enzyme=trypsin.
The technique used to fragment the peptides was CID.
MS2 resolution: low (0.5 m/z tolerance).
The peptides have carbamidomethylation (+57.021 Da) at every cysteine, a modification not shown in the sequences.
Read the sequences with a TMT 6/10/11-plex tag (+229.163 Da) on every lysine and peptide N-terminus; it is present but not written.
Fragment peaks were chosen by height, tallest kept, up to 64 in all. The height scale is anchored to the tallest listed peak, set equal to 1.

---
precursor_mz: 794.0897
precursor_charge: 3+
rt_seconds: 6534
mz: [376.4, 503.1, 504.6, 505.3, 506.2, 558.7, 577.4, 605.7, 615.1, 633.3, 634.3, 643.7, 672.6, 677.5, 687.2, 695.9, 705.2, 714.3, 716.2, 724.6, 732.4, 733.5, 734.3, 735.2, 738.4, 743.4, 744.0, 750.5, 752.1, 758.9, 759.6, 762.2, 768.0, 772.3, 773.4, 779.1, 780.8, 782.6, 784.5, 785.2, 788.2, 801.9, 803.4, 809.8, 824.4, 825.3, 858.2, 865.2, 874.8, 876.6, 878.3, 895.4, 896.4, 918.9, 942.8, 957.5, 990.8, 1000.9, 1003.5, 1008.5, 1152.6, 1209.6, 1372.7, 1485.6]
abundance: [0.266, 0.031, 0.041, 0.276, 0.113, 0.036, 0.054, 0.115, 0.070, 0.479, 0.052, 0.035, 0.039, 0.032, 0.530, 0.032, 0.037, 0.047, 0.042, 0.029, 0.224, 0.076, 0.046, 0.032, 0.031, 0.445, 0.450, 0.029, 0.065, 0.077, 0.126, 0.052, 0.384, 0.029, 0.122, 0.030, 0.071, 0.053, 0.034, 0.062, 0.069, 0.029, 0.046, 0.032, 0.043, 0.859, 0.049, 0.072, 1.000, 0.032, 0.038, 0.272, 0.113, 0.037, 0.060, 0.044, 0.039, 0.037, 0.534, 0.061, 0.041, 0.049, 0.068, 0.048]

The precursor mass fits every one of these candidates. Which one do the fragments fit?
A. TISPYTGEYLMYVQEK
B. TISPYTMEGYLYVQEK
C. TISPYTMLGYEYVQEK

Answer: B
For the b and y ions, the match counts are 8 for A, 13 for B and 7 for C.

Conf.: high
Fragment assignments: 874.8: b13++ | 825.3: b12++ | 1003.5: b15++ | 687.2: b10++ | 633.3: y3 | 743.4: b11++ | 505.3: y2 | 895.4: y5 | 376.4: y1 | 732.4: y4 | 773.4: b5-H2O | 605.7: b9++ or y8-H2O++ | 506.2: y2 M+1 | 896.4: y5 M+1 | 733.5: y4 M+1 | 1372.7: b10 | 1008.5: y6 | 634.3: y3 M+1 | 1209.6: b9 | 1485.6: b11 | 714.3: y4-H2O | 1152.6: b8